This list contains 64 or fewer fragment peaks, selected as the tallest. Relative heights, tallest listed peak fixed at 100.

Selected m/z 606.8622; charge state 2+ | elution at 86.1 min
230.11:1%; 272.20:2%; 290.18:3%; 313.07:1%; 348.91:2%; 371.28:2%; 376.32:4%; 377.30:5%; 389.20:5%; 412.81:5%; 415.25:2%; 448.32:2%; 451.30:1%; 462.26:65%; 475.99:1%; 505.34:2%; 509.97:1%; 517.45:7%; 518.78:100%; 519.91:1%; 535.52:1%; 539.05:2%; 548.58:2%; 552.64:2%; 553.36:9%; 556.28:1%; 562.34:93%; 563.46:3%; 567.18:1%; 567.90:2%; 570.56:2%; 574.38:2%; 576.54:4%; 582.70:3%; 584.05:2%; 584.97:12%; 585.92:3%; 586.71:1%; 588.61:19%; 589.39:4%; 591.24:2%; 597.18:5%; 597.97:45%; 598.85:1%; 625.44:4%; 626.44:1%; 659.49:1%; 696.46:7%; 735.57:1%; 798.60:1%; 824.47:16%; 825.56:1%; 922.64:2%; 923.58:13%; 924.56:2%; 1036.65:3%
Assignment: (+229.16)-ANPLAQVLSA - 99%
Modifications: a TMT 6/10/11-plex tag on the N-terminus | Elemental formula: C51[13C]4H94N13[15N]O16 | Error: +1.8 ppm | Cleavages seen: 6 of 9 | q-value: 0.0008 | Organism: Synechococcus elongatus | Observed mass: 1211.710 Da | Peptide ends: one end was not made by the enzyme
Assigned peaks: 290.18 (y3); 389.20 (y4); 517.45 (y5); 415.25 (b2); 625.44 (b4); 696.46 (b5); 824.47 (b6); 923.58 (b7); 1036.65 (b8); 371.28 (y4-H2O); 597.97 (precursor-H2O++); 626.44 (b4 M+1); 825.56 (b6 M+1); 924.56 (b7 M+1)

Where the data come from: Organism: Synechococcus elongatus PCC 7942 = FACHB-805. The sample: strain: PCC 7942; time: dusk; extract: insoluble pellet fraction. The protease used was trypsin. MS instrument: Orbitrap Fusion Lumos | fragmentation: CID. Fragment tolerance: 0.5 m/z.